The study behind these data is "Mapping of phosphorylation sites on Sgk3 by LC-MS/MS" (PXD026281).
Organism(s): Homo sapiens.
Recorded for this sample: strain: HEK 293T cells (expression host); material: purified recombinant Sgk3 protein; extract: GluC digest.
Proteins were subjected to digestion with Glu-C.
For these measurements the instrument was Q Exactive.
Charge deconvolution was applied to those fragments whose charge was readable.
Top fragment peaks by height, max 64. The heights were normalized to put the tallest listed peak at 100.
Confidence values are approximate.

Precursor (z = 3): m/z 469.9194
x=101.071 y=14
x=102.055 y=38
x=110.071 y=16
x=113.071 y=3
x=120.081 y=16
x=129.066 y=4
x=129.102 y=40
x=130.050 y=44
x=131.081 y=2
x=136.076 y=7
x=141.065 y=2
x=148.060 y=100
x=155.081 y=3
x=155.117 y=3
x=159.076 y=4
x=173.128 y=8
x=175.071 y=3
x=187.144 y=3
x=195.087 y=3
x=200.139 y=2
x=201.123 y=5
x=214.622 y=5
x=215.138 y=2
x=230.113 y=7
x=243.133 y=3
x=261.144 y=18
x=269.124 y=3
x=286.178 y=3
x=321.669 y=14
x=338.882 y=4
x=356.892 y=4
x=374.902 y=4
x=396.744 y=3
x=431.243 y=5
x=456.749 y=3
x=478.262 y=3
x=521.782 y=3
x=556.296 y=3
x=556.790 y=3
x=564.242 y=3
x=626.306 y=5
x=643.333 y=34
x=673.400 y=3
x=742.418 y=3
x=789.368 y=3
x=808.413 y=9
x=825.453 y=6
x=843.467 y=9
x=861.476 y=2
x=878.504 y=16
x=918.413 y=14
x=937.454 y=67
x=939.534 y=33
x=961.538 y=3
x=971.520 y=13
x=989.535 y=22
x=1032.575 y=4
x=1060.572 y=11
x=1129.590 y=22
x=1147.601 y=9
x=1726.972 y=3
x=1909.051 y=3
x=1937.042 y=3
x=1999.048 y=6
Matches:
1. KRTLSSSTQASIE: possible
2. KRTLSSSTQASLE: possible
The sequence fits with Ile and with Leu.
Peak assignments, taking the likeliest candidate:
immonium Q: 101.071
immonium E: 102.055
y1-H2O: 130.050
y1: 148.060
y2-H2O: 243.133
y2: 261.144
b8^2+: 431.243
b10-H2O^2+: 521.782
b6: 673.400
b7-H2O: 742.418
b8-H2O: 843.467
b8: 861.476
a9: 961.538
b9-H2O: 971.520
b9: 989.535
a10: 1032.575
b10: 1060.572
b11-H2O: 1129.590
b11: 1147.601